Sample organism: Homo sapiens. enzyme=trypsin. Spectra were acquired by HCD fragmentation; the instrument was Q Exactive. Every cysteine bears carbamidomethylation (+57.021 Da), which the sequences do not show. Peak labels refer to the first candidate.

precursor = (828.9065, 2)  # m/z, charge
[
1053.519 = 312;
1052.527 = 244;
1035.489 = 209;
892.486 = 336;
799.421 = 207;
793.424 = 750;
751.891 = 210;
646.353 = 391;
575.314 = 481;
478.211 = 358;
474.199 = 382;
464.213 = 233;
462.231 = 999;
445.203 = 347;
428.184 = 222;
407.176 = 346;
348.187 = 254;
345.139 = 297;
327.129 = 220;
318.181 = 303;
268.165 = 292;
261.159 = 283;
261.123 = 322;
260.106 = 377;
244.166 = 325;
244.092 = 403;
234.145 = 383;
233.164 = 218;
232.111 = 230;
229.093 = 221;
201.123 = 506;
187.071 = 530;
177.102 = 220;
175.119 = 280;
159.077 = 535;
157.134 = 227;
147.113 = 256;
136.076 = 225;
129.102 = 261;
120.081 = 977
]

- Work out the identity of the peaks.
  147.113  y1 +K
234.145  y2 +S
348.187  y3 +N
462.231  y4 +N
575.314  y5 +I
646.353  y6 +A
793.424  y7 +F
892.486  y8 +V
1052.527  y9 +C
159.077  b2 +TG
345.139  b4 +EG
129.102  y1-H2O
445.203  y4-NH3
1035.489  y9-NH3
327.129  b4-H2O
474.199  b5-H2O
187.071  int GE
229.093  int NN
232.111  int CV-CO
233.164  int FL-CO
244.092  int GEG
260.106  int CV
261.159  int FL
318.181  int GFL
407.176  int CVF
478.211  int GFLC
120.081  imm. F

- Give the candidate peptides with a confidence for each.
  TGEGFLCVFAINNSK
How sure: 99%

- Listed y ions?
  y1, y2, y3, y4, y5, y6, y7, y8 and y9.